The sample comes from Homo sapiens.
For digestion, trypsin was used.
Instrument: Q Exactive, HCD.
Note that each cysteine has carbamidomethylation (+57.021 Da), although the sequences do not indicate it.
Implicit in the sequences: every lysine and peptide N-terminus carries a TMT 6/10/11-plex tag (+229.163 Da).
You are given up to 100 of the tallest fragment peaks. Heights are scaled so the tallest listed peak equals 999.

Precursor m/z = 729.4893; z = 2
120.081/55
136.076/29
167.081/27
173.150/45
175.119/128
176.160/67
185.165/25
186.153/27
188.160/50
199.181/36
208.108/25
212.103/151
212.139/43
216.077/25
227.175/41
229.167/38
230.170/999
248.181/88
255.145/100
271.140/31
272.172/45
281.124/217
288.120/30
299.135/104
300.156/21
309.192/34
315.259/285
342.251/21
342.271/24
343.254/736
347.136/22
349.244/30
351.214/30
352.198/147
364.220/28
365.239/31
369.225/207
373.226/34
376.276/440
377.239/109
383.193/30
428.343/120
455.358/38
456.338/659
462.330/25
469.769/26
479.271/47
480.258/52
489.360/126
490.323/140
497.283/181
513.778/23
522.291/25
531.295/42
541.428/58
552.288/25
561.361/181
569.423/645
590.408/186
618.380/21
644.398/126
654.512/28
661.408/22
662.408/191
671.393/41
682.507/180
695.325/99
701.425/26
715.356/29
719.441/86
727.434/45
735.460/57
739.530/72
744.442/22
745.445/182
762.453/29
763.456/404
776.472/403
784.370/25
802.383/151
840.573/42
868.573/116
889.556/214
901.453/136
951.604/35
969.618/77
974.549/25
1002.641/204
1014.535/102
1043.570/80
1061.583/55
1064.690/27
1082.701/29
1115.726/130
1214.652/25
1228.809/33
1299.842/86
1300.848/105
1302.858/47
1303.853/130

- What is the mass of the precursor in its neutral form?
  1456.964 Da, from (m/z − 1.00728) × 2.

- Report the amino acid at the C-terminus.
  It is lysine (K).

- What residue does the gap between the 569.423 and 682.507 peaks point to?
  Subtraction gives 113.084, which matches the residue mass of leucine or isoleucine (L/I) (113.084).

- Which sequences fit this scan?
  LILIGETIK - 99%

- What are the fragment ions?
  - 230.170: tag ion
- 343.254: b1
- 456.338: b2
- 569.423: b3
- 376.276: y1
- 776.472: y5
- 315.259: a1
- 889.556: y6
- 1002.641: y7
- 590.408: y3
- 682.507: b4
- 1115.726: y8
- 489.360: y2
- 428.343: a2
- 868.573: b6
- 969.618: b7
- 739.530: b5
- 541.428: a3
- 840.573: a6
- 227.175: internal IL
- 199.181: internal IL-CO
- 951.604: b7-H2O
- 288.120: internal GET
- 1082.701: b8
- 654.512: a4
- 1064.690: b8-H2O
- 300.156: internal IGE

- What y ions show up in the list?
  y1, y2, y3, y5, y6, y7 and y8.

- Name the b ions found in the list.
  b1, b2, b3, b4, b5, b6, b7 and b8.